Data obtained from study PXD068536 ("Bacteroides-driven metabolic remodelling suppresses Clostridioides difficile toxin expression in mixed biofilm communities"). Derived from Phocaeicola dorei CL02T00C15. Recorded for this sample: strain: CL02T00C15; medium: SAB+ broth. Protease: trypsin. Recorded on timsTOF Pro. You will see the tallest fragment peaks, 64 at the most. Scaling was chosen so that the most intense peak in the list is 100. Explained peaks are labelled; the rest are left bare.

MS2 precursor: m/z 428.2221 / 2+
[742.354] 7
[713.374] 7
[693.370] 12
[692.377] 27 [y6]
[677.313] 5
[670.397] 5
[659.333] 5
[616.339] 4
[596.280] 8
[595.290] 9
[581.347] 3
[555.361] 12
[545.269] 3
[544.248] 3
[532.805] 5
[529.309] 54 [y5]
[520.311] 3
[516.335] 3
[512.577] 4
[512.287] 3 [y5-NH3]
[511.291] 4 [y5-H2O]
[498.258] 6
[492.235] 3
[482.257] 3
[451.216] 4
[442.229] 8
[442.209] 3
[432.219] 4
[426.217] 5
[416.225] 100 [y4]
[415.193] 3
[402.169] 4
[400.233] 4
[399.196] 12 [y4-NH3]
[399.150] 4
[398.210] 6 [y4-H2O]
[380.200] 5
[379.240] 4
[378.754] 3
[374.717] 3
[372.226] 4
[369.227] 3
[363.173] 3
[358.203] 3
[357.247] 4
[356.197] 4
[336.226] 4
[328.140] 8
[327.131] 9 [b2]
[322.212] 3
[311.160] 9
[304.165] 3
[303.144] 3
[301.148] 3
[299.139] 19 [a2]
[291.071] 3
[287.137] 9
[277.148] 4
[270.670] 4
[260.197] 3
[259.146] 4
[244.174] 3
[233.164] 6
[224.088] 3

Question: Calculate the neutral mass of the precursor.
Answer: 854.430 Da, calculated as (m/z − 1.00728) × 2.

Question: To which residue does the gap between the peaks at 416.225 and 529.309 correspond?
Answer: The match is leucine or isoleucine (L/I): gap 113.084, residue mass 113.084.

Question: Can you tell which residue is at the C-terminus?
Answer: R (arginine).

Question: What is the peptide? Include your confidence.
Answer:
1) YYIPSGR [90%]

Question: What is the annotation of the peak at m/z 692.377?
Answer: The peak at m/z 692.377 is y6: the last 6 residues (YIPSGR), charge 1+.

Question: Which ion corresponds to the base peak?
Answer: The peak at m/z 416.225 is the ion y4, which here means the last 4 residues (PSGR), charge 1+.

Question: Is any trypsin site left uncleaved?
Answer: Missed cleavages: none.

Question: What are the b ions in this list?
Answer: b2.